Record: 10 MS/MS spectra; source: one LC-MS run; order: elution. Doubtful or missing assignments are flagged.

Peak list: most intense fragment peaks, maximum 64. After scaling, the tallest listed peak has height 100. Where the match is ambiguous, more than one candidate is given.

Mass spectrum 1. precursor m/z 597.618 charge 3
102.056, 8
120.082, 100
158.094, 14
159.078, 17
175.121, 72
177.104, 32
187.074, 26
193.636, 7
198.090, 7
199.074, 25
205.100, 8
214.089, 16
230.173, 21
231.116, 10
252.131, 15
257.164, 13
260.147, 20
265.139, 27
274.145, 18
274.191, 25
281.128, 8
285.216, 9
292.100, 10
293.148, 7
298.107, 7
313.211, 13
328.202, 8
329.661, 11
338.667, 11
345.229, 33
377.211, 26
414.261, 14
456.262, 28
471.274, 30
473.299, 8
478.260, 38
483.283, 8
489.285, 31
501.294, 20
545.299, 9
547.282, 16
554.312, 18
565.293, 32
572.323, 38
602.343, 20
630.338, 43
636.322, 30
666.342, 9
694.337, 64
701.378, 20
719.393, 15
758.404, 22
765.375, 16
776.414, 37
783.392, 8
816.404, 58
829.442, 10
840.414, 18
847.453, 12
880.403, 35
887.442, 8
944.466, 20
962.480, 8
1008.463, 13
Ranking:
1. (tmt)-M(ox)TSEADAGFM(diox)QAVR (prob. 90%)
Cleavages seen: 12 of 13
Residues whose order the peaks leave open: M10-Q11
Peak annotations:
ion	m/z
imm E	102.056
imm F	120.082
y_1-NH3	158.094
AD-CO internal	159.078
y_1	175.121
GF-CO internal	177.104
AD internal	187.074
GF internal	205.100
cleaved tag	230.173
y_2-NH3	257.164
y_2	274.191
M(diox)Q internal	292.100
y_3-NH3	328.202
y_3	345.229
b_1	377.211
b_2-CH4SO	414.261
y_4-NH3	456.262
b_2	478.260
b_3-CH4SO	501.294
b_3-H2O	547.282
b_3	565.293
b_4-CH4SO	630.338
y_5	636.322
a_4	666.342
b_4	694.337
b_5-CH4SO	701.378
b_5	765.375
y_6	783.392
b_6-CH4SO	816.404
y_7	840.414
b_6	880.403
b_7-CH4SO	887.442
b_8-CH4SO	944.466
b_8	1008.463

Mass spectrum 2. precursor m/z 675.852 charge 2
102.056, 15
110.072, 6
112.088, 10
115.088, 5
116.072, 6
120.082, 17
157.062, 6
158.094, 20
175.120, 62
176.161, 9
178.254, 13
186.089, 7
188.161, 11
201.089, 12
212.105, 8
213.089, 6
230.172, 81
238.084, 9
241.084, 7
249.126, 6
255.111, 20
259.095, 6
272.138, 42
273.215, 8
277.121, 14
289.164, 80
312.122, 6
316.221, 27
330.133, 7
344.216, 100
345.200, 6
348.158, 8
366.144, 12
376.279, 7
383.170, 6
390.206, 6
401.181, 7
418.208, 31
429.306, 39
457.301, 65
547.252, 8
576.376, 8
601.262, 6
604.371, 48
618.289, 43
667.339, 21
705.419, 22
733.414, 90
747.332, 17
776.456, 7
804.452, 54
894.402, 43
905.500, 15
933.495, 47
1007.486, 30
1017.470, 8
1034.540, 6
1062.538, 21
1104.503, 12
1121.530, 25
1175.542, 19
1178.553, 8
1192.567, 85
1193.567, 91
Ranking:
1. (tmt)-NIFEAEENR (prob. 99%)
Cleavages seen: 8 of 8
Residues whose order the peaks leave open: none
Peak annotations:
ion	m/z
imm E	102.056
imm R-NH3	112.088
imm F	120.082
y_1-NH3	158.094
y_1	175.120
EA internal	201.089
cleaved tag	230.172
EE-H2O internal	241.084
FE-CO internal	249.126
EE internal	259.095
y_2-NH3	272.138
FE internal	277.121
y_2	289.164
EAE-H2O internal	312.122
a_1	316.221
EAE internal	330.133
b_1	344.216
FEA internal	348.158
IFE internal	390.206
y_3-NH3	401.181
y_3	418.208
a_2	429.306
b_2	457.301
y_4	547.252
a_3	576.376
y_5-NH3	601.262
b_3	604.371
y_5	618.289
prec-NH3 2+	667.339
a_4	705.419
b_4	733.414
y_6	747.332
a_5	776.456
b_5	804.452
y_7	894.402
a_6	905.500
b_6	933.495
y_8	1007.486
a_7	1034.540
b_7	1062.538

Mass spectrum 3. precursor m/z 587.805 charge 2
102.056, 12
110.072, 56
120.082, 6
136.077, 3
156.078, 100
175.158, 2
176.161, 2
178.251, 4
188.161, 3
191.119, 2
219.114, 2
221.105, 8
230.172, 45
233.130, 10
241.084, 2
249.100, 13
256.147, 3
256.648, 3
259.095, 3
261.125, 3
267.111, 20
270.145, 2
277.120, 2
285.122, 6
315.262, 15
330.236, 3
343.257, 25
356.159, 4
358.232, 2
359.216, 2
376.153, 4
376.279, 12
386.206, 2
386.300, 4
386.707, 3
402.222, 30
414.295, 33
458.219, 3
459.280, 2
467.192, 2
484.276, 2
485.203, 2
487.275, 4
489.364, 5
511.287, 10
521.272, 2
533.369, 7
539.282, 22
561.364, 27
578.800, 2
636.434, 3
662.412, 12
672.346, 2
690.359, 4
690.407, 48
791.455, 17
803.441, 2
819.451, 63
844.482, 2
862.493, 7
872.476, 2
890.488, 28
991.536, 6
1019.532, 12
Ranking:
1. (tmt)-IAFEEAEH (prob. 99%)
Cleavages seen: 7 of 7
Residues whose order the peaks leave open: none
Peak annotations:
ion	m/z
imm E	102.056
imm H	110.072
imm F	120.082
y_1	156.078
AF-CO internal	191.119
AF internal	219.114
cleaved tag	230.172
EE-H2O internal	241.084
EE internal	259.095
y_2-H2O	267.111
FE internal	277.120
y_2	285.122
a_1	315.262
b_1	343.257
y_3	356.159
a_2	386.300
b_2	414.295
y_4-H2O	467.192
y_4	485.203
a_3	533.369
b_3	561.364
prec-H2O 2+	578.800
a_4	662.412
b_4	690.407
a_5	791.455
b_5	819.451
a_6	862.493
b_6-H2O	872.476
b_6	890.488
a_7	991.536
b_7	1019.532

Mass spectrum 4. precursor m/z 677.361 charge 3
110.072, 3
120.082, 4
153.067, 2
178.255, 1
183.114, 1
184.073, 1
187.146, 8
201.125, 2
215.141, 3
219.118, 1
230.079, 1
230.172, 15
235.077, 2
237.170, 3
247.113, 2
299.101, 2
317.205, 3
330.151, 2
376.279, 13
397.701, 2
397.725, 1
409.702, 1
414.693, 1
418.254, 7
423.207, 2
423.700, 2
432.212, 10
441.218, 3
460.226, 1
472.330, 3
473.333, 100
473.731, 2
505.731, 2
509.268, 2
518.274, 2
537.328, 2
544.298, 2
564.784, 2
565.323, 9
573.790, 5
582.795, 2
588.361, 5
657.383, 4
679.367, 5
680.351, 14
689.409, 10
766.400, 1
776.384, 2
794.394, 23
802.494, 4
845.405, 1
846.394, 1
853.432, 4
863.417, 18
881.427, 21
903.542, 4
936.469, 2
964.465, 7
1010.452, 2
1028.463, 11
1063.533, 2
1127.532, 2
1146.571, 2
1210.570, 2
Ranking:
1. (tmt)-STFNN(deam)SM(ox)VTITDPK(tmt) (prob. 55%)
2. (tmt)-STFN(deam)NSM(ox)VTITDPK(tmt) (prob. 45%)
Peak annotations (first sequence):
ion	m/z
imm F	120.082
VT-H2O internal	183.114
TI-CO internal	187.146
VT internal	201.125
TI internal	215.141
M(ox)V-CO internal	219.118
NN(deam) internal	230.079
cleaved tag	230.172
SM(ox) internal	235.077
y_2 2+	237.170
M(ox)V internal	247.113
b_1	317.205
y_1	376.279
b_2	418.254
y_2	473.333
a_3	537.328
b_3	565.323
y_3	588.361
b_4	679.367
y_4	689.409
a_5	766.400
b_5-H2O	776.384
b_5	794.394
y_5	802.494
a_6	853.432
b_6-H2O	863.417
b_6	881.427
y_6	903.542
b_7-CH4SO	964.465
b_7-H2O	1010.452
b_7	1028.463
b_8-CH4SO	1063.533
b_8	1127.532
b_9-H2O	1210.570

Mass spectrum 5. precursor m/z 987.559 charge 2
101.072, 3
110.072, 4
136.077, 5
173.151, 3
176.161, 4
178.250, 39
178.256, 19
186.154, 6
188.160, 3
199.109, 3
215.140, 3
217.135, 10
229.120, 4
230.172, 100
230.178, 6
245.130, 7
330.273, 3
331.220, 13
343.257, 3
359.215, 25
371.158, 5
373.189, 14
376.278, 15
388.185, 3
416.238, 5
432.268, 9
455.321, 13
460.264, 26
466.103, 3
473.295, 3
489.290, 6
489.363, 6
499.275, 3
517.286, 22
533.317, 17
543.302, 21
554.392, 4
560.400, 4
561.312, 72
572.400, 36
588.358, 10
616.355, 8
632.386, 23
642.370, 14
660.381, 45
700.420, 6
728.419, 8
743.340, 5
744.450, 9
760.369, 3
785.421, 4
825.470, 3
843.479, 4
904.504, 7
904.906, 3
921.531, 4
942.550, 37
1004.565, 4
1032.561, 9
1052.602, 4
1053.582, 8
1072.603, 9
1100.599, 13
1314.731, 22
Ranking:
1. (tmt)-ETTVPFQPTGDK(tmt)PV (prob. 99%)
Cleavages seen: 9 of 13
Residues whose order the peaks leave open: P5-F6, P8-T9, G10-D11, P13-V14
Peak annotations:
ion	m/z
imm Q	101.072
PT internal	199.109
y_2	215.140
PF-CO internal	217.135
cleaved tag	230.172
PF internal	245.130
a_1	331.220
b_1	359.215
PTGD internal	371.158
PFQ internal	373.189
a_2	432.268
K(tmt)P internal	455.321
b_2	460.264
DK(tmt) internal	473.295
a_3	533.317
b_3-H2O	543.302
y_3-H2O	554.392
b_3	561.312
y_3	572.400
a_4	632.386
b_4-H2O	642.370
b_4	660.381
PTGDK(tmt) internal	728.419
y_5	744.450
PTGDK(tmt)P internal	825.470
b_6	904.504
y_7	942.550
a_7	1004.565
b_7	1032.561
y_8-H2O	1052.602
y_8-NH3	1053.582
y_10	1314.731

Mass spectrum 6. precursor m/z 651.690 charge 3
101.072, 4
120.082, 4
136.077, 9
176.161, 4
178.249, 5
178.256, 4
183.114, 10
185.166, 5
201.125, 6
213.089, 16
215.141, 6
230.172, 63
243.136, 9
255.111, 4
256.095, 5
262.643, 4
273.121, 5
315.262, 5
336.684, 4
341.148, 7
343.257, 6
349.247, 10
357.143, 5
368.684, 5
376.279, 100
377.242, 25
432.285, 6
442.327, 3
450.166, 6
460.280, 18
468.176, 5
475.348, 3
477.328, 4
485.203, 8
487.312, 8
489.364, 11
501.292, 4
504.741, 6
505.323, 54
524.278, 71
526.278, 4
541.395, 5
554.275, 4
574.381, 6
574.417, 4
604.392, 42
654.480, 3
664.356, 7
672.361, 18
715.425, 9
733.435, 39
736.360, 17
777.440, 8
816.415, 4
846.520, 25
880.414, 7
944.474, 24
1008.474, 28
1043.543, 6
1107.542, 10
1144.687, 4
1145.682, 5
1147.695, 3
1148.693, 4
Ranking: no reliable match

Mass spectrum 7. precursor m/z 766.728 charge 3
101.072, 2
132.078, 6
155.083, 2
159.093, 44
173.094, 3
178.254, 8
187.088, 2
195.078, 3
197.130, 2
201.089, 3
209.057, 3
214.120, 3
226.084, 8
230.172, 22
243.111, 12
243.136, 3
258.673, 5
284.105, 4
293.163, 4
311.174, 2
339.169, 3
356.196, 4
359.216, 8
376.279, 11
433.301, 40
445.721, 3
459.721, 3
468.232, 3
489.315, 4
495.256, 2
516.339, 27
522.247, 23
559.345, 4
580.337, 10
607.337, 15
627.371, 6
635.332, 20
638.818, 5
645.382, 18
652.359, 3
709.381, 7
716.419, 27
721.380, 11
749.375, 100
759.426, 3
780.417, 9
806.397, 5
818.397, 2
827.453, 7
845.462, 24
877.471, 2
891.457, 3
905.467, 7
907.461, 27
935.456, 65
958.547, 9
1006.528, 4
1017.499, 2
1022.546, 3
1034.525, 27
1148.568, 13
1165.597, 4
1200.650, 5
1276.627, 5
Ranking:
1. (tmt)-EM(diox)INWVNQLEAEM(ox)GK(tmt) (prob. 90%)
Cleavages seen: 13 of 14
Residues whose order the peaks leave open: L9-E10
Peak annotations:
ion	m/z
imm Q	101.072
imm W	159.093
EA-CO internal	173.094
EA internal	201.089
VN internal	214.120
cleaved tag	230.172
NQ internal	243.111
LE internal	243.136
NQL internal	356.196
b_1	359.216
y_1	376.279
y_2	433.301
y_3-CH4SO	516.339
b_2	522.247
y_3	580.337
a_3	607.337
b_3	635.332
y_4-CH4SO	645.382
y_4	709.381
y_5-CH4SO	716.419
a_4	721.380
b_4	749.375
y_5	780.417
y_6-CH4SO	845.462
y_6-H2O	891.457
a_5	907.461
b_5	935.456
y_7-CH4SO	958.547
a_6	1006.528
b_6-NH3	1017.499
y_7	1022.546
b_6	1034.525
b_7	1148.568
y_9-CH4SO	1200.650
b_8	1276.627

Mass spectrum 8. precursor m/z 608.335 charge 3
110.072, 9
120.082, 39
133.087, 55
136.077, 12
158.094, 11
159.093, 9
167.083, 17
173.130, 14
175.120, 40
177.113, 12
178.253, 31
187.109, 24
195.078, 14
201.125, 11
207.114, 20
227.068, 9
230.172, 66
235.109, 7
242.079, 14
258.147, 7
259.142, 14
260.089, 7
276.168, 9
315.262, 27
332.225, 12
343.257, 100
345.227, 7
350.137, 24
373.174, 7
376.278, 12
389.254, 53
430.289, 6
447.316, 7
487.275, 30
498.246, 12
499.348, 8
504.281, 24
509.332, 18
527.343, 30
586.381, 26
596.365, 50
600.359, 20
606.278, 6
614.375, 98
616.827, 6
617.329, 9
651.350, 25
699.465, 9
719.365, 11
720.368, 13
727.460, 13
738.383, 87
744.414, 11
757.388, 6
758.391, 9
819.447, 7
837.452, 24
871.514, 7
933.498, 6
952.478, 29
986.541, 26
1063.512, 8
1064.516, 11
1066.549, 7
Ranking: unassigned

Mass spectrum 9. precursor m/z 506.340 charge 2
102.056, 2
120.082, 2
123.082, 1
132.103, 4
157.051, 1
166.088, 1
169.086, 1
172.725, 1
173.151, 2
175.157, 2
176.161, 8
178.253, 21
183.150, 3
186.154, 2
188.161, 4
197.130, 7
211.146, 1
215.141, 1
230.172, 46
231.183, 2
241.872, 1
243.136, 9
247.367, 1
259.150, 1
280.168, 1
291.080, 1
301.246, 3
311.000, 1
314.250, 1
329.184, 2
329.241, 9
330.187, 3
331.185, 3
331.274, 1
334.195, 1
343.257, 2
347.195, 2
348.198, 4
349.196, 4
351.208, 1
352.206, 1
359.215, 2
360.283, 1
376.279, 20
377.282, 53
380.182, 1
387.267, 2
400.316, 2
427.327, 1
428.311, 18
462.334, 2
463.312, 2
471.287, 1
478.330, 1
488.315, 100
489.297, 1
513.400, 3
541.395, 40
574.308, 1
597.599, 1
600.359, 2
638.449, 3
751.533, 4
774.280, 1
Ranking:
1. (tmt)-VVLPIEL (prob. 98%)
Cleavages seen: 6 of 6
Residues whose order the peaks leave open: none
Peak annotations:
ion	m/z
imm E	102.056
y_1	132.103
cleaved tag	230.172
y_2-H2O	243.136
a_1	301.246
b_1	329.241
a_2	400.316
b_2	428.311
y_4	471.287
a_3	513.400
b_3	541.395
b_4	638.449
b_5	751.533

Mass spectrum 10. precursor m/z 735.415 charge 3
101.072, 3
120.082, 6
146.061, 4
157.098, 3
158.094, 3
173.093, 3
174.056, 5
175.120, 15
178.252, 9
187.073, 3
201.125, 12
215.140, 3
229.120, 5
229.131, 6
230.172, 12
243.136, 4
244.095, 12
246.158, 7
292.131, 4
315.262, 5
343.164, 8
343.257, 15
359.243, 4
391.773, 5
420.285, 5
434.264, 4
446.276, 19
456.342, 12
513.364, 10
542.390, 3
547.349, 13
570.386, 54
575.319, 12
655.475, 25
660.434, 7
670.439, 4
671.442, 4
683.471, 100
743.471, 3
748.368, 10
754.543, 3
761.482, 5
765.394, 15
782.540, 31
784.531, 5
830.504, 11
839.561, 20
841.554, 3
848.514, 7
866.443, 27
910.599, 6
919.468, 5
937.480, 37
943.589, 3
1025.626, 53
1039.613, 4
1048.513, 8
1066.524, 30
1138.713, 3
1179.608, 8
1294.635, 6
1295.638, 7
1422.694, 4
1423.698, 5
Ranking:
1. (tmt)-LLGGLVGADLEATW(kyn)ESIAR (prob. 90%)
Cleavages seen: 18 of 18
Residues whose order the peaks leave open: none
Peak annotations:
ion	m/z
VG internal	157.098
y_1-NH3	158.094
AT internal	173.093
y_1	175.120
AD internal	187.073
SI internal	201.125
LE-CO internal	215.140
DL internal	229.120
y_2-NH3	229.131
cleaved tag	230.172
LE internal	243.136
GAD internal	244.095
y_2	246.158
TW(kyn) internal	292.131
a_1	315.262
VGAD internal	343.164
b_1	343.257
y_3	359.243
y_4	446.276
b_2	456.342
b_3	513.364
a_4	542.390
b_4	570.386
y_5	575.319
a_5	655.475
b_5	683.471
y_6-NH3	748.368
a_6	754.543
y_6	765.394
b_6	782.540
b_7	839.561
y_7	866.443
b_8	910.599
y_8-H2O	919.468
y_8	937.480
b_9	1025.626
y_9-H2O	1048.513
y_9	1066.524
b_10	1138.713
y_10	1179.608
y_11	1294.635
y_11 isotope	1295.638
y_13	1422.694
y_13 isotope	1423.698

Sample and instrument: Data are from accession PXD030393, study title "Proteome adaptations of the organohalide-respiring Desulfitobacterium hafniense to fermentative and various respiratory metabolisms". Material from Desulfitobacterium hafniense DCB-2 was analysed. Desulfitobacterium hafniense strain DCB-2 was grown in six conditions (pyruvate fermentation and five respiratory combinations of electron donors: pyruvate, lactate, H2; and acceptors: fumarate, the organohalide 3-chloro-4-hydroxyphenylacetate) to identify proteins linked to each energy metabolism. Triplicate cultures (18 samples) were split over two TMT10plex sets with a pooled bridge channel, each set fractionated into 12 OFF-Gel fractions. Recorded for this sample: strain: DCB-2; material: cells; extract: OFF-Gel peptide fraction; fraction: 01. Proteins were proteolysed with trypsin. Run on Orbitrap Fusion Lumos, fragmented with HCD.